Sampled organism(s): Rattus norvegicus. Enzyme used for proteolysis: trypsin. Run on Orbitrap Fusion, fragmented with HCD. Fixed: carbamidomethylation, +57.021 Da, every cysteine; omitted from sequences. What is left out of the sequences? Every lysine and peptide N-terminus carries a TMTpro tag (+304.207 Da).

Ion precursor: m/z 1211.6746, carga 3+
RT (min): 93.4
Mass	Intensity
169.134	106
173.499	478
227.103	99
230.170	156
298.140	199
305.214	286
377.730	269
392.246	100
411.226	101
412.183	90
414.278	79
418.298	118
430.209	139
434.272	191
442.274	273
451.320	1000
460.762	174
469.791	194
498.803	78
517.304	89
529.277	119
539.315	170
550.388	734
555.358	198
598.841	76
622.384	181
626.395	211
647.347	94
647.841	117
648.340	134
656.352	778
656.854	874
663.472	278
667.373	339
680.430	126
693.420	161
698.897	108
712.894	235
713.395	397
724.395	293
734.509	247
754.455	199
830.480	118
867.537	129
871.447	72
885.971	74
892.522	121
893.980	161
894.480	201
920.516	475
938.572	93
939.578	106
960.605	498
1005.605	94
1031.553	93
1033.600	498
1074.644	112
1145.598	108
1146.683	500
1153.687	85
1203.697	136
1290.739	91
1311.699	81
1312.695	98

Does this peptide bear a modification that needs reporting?
No, nothing to report.

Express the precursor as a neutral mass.
Taking the proton mass 1.00728 off the m/z and then multiplying by 3 gives 3632.002 Da.

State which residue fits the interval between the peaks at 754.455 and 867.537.
The distance between the peaks is 113.082, which fits the residue mass of leucine or isoleucine (L/I), 113.084.

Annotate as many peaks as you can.
451.320 = y1, 656.854 = b10^2 iso1, 656.352 = b10^2, 713.395 = b11^2 iso1, 305.214 = whole tag, 442.274 = b1, 377.730 = b4^2, 712.894 = b11^2, 626.395 = b3, 894.480 = y15^2 iso1, 754.455 = b4, 555.358 = b2, 469.791 = b6^2, 434.272 = b5^2, 622.384 = y3, 693.420 = y4, 893.980 = y15^2, 430.209 = internal-PAFN, 648.340 = b10-NH3^2 iso1, 867.537 = b5, 529.277 = internal-PAFNV, 830.480 = y5, 647.841 = b10-NH3^2, 1145.598 = y9, 939.578 = b6 iso1, 1312.695 = b10 iso1, 647.347 = b10-H2O^2, 1031.553 = y8, 938.572 = b6, 1311.699 = b10, 414.278 = a1, 598.841 = b9^2

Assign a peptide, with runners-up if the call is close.
HIAQLAGNSDLILPVPAFNVINGGSHAGNK, 0.99

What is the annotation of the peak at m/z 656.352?
For m/z 656.352, the assignment is b10^2: the first 10 residues (HIAQLAGNSD), charge 2+.